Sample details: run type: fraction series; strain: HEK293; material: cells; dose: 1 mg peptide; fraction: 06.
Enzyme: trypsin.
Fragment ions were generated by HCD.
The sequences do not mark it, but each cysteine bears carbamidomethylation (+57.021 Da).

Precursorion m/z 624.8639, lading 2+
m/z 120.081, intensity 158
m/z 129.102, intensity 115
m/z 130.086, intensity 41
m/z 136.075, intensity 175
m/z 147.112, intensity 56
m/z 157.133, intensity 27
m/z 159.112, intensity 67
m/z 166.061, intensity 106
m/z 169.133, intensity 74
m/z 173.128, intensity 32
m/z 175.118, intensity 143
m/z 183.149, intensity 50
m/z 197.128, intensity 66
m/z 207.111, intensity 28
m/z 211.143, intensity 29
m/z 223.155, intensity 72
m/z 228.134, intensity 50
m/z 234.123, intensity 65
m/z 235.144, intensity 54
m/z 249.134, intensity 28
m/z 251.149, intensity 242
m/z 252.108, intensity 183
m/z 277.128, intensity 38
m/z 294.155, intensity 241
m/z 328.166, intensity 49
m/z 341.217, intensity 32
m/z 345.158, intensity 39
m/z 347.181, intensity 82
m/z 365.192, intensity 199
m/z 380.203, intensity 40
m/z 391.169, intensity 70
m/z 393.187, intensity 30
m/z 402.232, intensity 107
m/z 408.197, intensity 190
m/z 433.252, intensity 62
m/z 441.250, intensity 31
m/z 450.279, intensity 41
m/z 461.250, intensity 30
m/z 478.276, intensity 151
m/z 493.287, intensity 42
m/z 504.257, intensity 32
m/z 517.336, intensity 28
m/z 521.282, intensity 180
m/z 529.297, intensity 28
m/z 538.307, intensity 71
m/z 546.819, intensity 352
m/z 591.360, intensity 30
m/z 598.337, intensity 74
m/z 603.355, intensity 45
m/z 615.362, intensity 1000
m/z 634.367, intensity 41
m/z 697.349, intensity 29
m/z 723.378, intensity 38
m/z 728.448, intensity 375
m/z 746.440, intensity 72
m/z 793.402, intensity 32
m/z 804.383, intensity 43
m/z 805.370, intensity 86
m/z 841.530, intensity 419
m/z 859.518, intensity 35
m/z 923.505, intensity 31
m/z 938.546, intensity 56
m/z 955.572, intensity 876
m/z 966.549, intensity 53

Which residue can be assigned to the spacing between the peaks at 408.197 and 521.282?
The residue matching the gap of 113.085 is leucine or isoleucine (L/I), residue mass 113.084.

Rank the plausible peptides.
{"[Carbamyl]-IHNLIPVMLR": "near certain"}

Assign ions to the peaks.
y5+: 615.362
y8+: 955.572
y7+: 841.530
y6+: 728.448
y9++: 546.819
b2+: 294.155
int. HNL: 365.192
b3+: 408.197
int. HN: 252.108
b4+: 521.282
int. HNLI: 478.276
y1+: 175.118
a1+: 129.102
y5-NH3+: 598.337
int. PV-CO: 169.133
y9-NH3++: 538.307
b3-NH3+: 391.169
int. PV: 197.128
y8-NH3+: 938.546
int. IP-CO: 183.149
int. NL: 228.134
int. PVM: 328.166
a4+: 493.287
b5+: 634.367
a3+: 380.203
b4-NH3+: 504.257
int. NLI: 341.217
int. IPVM: 441.250
int. IP: 211.143
b9-NH3++: 529.297

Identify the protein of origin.
Atypical kinase COQ8A, mitochondrial (COQ8A, Q8NI60), residues 587 to 596.

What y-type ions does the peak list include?
y1, y5, y6, y7, y8 and y9.

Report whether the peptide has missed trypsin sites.
None were missed.